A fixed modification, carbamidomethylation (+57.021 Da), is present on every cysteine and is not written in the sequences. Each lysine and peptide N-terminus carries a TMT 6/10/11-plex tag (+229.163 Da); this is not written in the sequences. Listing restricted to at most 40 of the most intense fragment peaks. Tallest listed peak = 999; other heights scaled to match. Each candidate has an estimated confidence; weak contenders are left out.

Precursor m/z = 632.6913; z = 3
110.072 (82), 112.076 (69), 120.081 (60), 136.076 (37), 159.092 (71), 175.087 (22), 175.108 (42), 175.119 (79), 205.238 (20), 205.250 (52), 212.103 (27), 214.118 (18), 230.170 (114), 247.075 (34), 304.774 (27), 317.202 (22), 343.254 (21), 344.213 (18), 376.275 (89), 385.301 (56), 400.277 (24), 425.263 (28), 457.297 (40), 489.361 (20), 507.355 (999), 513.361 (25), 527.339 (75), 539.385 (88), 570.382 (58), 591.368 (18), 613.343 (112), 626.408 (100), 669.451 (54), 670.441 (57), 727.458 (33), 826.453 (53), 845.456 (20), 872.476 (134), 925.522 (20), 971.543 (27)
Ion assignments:
- y1 +R, 175.119
- y5, 613.343
- y7 +NV, 826.453
- y8 +V, 925.522
- b1 +S, 317.202
- b3 +PL, 527.339
- b4 +V, 626.408
- b6 +MD, 872.476
- b7 +V, 971.543
- cleaved tag, 230.170
Best candidate: SPLVMDVVNVPNVQR, probability 99%
Modifications: only the fixed ones
Formula: C80[13C]4H143N22[15N]O24S
Error: +1.0 ppm
Matched intensity: 25%
Backbone bonds with an ion: 8 of 14
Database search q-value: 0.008
Protein: Dynein heavy chain, cytoplasmic (A0A2H5BFC0)
Location: 1582-1596
Measured neutral mass: 1895.052 Da
Residues whose order the peaks leave open: P2-L3, M5-D6, N9-V10, P11-Q14

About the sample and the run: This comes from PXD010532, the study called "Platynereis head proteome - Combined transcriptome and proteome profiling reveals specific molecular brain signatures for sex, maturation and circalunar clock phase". The analysed material came from Platynereis dumerilii. Sample conditions: material: head; time: immature; mixed in run: new moon and free-running full moon, immature heads. Proteins were subjected to digestion with trypsin. Fragment spectra were generated by HCD and measured on Q Exactive.